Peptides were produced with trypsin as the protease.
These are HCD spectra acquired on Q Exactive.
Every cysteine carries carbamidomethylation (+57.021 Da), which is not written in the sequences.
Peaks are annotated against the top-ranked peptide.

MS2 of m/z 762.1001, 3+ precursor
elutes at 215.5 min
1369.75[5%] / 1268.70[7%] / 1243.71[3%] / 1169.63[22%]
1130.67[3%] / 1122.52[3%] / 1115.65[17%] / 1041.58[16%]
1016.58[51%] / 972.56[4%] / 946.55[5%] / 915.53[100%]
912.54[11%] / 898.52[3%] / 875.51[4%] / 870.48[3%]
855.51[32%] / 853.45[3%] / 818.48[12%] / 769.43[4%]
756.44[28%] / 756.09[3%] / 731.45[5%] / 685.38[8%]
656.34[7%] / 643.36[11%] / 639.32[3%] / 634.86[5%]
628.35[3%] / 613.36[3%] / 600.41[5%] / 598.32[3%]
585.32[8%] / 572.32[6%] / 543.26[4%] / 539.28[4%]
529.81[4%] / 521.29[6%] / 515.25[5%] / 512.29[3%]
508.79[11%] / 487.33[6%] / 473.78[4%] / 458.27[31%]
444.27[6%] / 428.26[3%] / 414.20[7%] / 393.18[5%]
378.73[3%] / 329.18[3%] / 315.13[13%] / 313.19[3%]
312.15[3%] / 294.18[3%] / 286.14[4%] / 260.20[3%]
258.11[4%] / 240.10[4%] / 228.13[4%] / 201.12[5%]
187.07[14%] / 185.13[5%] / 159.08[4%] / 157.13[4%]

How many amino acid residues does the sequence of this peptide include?
21 residues long.

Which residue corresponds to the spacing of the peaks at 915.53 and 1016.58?
A gap of 101.05 fits threonine (T), residue mass 101.05.

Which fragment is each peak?
y2 260.20, y4 487.33, y5 600.41, y6 731.45, y7 818.48, y8 915.53, y8++ 458.27, y9 1016.58, y9++ 508.79, y10 1115.65, y11 1243.71, b4 444.27, b5 572.32, b6 643.36, b7 756.44, b7++ 378.73, b8 855.51, b8++ 428.26, b9 912.54, b10 1041.58, b10++ 521.29, b11 1169.63, b11++ 585.32, b12 1268.70, b12++ 634.86, b13 1369.75, b13++ 685.38, y11-H2O++ 613.36, b10-H2O++ 512.29, p-H2O+++ 756.09, int(AL-CO) 157.13, int(GE-CO) 159.08, int(AL) 185.13, int(GE) 187.07, int(VT) 201.12, int(QV) 228.13, int(EQ-H2O) 240.10, int(EQ) 258.11, int(VGE) 286.14, int(ALQ) 313.19, int(GEQ) 315.13, int(QVT) 329.18, int(VGEQ) 414.20, int(PSMLN) 543.26, int(PSMLNL) 656.34

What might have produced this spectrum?
KMALQALVGEQVTPSMLNLLK
Estimated confidence: near certain
Runners-up: none

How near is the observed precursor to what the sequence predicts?
Calculated m/z: 762.0971; error: +3.9 ppm.

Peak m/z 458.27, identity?
m/z 458.27 is assigned as y8++, that is, the last 8 residues (PSMLNLLK), charge 2+.

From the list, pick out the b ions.
b4, b5, b6, b7, b8, b9, b10, b11, b12 and b13.

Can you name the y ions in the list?
y2, y4, y5, y6, y7, y8, y9, y10 and y11.